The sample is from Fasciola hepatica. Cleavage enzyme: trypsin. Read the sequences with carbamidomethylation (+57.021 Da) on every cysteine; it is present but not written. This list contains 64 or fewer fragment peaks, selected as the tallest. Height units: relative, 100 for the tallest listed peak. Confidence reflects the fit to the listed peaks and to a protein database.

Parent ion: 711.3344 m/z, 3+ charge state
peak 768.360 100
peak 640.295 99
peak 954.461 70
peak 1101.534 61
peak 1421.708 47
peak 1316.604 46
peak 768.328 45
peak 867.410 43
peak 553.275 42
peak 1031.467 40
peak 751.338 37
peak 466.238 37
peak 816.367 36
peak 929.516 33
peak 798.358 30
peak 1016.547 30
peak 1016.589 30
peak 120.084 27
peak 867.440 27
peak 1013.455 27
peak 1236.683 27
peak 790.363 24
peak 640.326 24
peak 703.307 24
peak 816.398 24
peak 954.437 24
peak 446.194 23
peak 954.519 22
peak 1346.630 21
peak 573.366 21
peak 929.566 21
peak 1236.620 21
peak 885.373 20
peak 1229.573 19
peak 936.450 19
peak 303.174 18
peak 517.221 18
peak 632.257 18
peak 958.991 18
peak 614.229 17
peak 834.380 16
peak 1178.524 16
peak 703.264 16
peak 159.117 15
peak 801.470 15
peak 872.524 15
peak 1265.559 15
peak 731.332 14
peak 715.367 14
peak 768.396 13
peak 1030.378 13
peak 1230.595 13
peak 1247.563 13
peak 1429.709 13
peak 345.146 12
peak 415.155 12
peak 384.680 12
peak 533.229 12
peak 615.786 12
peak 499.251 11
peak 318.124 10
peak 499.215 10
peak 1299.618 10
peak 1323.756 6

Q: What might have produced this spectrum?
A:
* TDTGAADALSQFSVQSSYQR (99%)

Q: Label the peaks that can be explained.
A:
* 120.084 = imm(F)
* 303.174 = y2
* 318.124 = b3
* 384.680 = y6 2+
* 446.194 = b5
* 466.238 = y3
* 499.215 = b6-H2O
* 517.221 = b6
* 553.275 = y4
* 614.229 = b7-H2O
* 632.257 = b7
* 640.295 = y5
* 715.367 = y12 2+
* 751.338 = y6-NH3
* 768.360 = y6
* 798.358 = b9-H2O
* 816.367 = b9
* 867.440 = y7
* 936.450 = y8-H2O
* 954.461 = y8
* 1013.455 = b11-H2O
* 1031.467 = b11
* 1101.534 = y9
* 1178.524 = b12
* 1229.573 = y10
* 1247.563 = b13-H2O
* 1265.559 = b13
* 1299.618 = y11-NH3
* 1316.604 = y11
* 1346.630 = b14-H2O
* 1429.709 = y12